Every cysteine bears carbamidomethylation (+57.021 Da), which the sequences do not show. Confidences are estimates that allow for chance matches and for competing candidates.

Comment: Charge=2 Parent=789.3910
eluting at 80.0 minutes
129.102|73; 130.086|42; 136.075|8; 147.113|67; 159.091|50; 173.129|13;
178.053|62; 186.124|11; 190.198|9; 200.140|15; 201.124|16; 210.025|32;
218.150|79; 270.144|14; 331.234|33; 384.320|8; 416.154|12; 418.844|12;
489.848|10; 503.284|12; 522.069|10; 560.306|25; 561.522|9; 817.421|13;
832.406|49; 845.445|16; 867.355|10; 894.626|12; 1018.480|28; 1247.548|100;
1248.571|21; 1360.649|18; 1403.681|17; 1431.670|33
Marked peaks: y1 +K (147.113), y2 +A (218.150), y3 +L (331.234), y5 +GD (503.284), y6 +G (560.306), y8 +AW (817.421), b7 (832.406), b8 +W (1018.480), b11 +GGD (1247.548), b13 +LA (1431.670), y1-18 (129.102), y1-17 (130.086), y2-18 (200.140), y2-17 (201.124), a13 (1403.681), internal WGGD (416.154), W immonium (159.091)
Top hit: RLCTETAWGGDLAK 99%
Molecular formula: C67H108N20O22S; Theoretical neutral mass: 1576.7668 Da; Mass error: +0.4 ppm; Matched intensity: 71%; Organism: Leishmania tarentolae; Observed mass: 1576.767 Da

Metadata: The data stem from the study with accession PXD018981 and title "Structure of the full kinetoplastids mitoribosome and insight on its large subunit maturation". The study covers Leishmania tarentolae and Trypanosoma cruzi cruzi. Proteins were cut into peptides with trypsin. Spectra were acquired by HCD fragmentation; the instrument was Q Exactive.